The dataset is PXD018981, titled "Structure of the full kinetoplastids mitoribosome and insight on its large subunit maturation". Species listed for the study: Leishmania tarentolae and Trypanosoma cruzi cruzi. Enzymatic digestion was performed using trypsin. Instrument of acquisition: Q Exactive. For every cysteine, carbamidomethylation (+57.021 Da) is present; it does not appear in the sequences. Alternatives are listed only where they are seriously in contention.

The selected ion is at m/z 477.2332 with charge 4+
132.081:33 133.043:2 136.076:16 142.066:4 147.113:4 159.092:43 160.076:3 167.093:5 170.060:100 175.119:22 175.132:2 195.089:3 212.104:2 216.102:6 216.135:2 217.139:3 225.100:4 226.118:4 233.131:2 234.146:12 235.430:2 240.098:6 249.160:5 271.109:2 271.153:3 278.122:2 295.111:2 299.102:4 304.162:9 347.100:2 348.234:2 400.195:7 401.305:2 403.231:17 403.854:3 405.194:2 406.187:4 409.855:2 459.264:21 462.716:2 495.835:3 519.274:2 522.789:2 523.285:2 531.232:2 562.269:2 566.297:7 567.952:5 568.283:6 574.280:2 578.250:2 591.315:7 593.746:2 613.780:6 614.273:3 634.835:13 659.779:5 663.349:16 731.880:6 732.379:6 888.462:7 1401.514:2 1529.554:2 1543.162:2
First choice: WEQGHSHRPQPYVER
Confidence in the match: confident, 99%
Theoretical neutral mass: 1904.9030 Da; Matched intensity: 36%; Backbone bonds with an ion: 10 of 14; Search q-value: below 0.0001; From protein: Uncharacterized protein (LtaPh_3662100, A0A640KXH3); Position in protein: 43-57; Protein's organism: Leishmania tarentolae
Interpreted peaks: 159.092 [imm(W)] | 175.119 [y1] | 403.231 [y3] | 663.349 [y5] | 136.076 [imm(Y)] | 634.835 [y10²⁺] | 304.162 [y2] | 566.297 [y4] | 888.462 [y7] | 591.315 [y9²⁺] | 613.780 [b10-NH3²⁺] | 732.379 [y12²⁺ isotope] | 731.880 [y12²⁺] | 522.789 [y8²⁺]